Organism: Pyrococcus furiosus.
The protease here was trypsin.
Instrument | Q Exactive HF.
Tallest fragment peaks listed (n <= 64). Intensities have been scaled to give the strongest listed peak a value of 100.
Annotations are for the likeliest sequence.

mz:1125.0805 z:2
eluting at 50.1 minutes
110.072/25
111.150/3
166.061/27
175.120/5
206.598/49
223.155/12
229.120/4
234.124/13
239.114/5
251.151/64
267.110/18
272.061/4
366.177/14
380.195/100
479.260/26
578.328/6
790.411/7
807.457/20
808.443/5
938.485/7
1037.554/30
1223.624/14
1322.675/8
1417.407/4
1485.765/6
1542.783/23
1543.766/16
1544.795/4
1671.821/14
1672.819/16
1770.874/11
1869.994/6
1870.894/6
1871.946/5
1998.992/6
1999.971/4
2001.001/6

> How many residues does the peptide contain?
20 amino acid residues.

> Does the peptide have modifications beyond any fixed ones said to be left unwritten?
No, nothing to report.

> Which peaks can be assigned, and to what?
H immonium at 110.072, y1 at 175.120, a2 at 223.155, internal EV at 229.120, internal HE-CO at 239.114, b2 at 251.151, internal HE at 267.110, internal HEV at 366.177, b3 at 380.195, b4 at 479.260, b5 at 578.328, y7-NH3 at 790.411, y7 at 807.457, y8 at 938.485, y9 at 1037.554, y11 at 1223.624, y12 at 1322.675, y13 at 1485.765, y14 at 1542.783, y15 at 1671.821, y15 13C at 1672.819, y16 at 1770.874, y17 at 1869.994, y18 at 1998.992

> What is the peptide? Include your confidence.
IHEVVEGYVADVMPFGAFIR - 0.99

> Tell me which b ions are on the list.
b2, b3, b4 and b5.